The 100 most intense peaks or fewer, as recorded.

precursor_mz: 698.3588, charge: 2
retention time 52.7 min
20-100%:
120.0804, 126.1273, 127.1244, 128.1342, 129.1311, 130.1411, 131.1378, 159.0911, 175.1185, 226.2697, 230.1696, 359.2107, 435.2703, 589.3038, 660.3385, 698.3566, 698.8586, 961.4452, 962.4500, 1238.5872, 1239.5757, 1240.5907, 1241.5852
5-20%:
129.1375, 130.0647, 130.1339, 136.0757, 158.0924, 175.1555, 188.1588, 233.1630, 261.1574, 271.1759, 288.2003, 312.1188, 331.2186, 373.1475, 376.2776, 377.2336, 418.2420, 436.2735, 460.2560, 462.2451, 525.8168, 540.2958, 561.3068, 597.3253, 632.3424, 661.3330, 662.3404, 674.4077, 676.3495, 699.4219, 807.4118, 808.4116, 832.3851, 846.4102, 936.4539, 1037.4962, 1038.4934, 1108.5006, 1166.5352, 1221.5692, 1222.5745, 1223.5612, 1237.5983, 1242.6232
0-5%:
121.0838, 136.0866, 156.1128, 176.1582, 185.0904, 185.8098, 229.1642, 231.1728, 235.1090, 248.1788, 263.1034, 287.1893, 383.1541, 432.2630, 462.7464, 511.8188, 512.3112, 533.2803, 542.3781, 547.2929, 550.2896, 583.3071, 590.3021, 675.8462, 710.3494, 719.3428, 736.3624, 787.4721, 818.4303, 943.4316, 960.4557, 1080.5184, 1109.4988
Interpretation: (+229.16)-ETEAWDFLR, near certain, 99%
Modified residues: a TMT 6/10/11-plex tag on the N-terminus; Formula: C61[13C]4H95N14[15N]O19; Protein: Non-structural maintenance of chromosomes element 3 homolog (NSMCE3, Q96MG7); Position in protein: 195-203; Neutral mass: 1394.703 Da; Residues whose order the peaks leave open: none
Assignments:
- 126.1273: tag reporter
- 127.1244: tag reporter
- 130.1411: tag reporter
- 129.1311: tag reporter
- 128.1342: tag reporter
- 698.3566: precursor^2
- 230.1696: intact tag
- 131.1378: tag reporter
- 961.4452: b6
- 175.1185: y1
- 435.2703: y3
- 120.0804: imm(F)
- 698.8586: precursor^2 13C
- 660.3385: b4
- 962.4500: b6 13C
- 359.2107: b1
- 589.3038: b3
- 159.0911: imm(W)
- 1037.4962: y8
- 331.2186: a1
- 807.4118: y6
- 436.2735: y3 13C
- 158.0924: y1-17
- 271.1759: y2-17
- 561.3068: a3
- 460.2560: b2
- 233.1630: int(FL-28)
- 130.1339: tag reporter
- 1038.4934: y8 13C
- 129.1375: tag reporter
- 1108.5006: b7
- 1221.5692: b8
- 288.2003: y2
- 846.4102: b5
- 373.1475: int(AWD)
- 418.2420: y3-17
- 261.1574: int(FL)
- 1222.5745: b8 13C
- 808.4116: y6 13C
- 632.3424: a4
- 936.4539: y7
- 121.0838: imm(F) 13C
- 1109.4988: b7 13C
- 1080.5184: a7
- 235.1090: int(DF-28)
- 533.2803: y4-17
- 263.1034: int(DF)
- 550.2896: y4
- 432.2630: a2
- 943.4316: b6-18
- 719.3428: y5-17
- 736.3624: y5
- 590.3021: b3 13C
- 231.1728: intact tag 13C

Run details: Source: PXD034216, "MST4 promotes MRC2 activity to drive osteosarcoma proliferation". The specimen is from Homo sapiens. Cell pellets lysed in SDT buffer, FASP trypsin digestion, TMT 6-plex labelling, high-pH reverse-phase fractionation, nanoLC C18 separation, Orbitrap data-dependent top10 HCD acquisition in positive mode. Sample conditions: strain: SaOS-2; material: osteosarcoma cells; tmt mix: MST4 overexpression and empty vector control, three replicates each. Enzyme used for proteolysis: trypsin. The instrument in this experiment was Orbitrap Fusion; ions were fragmented by HCD.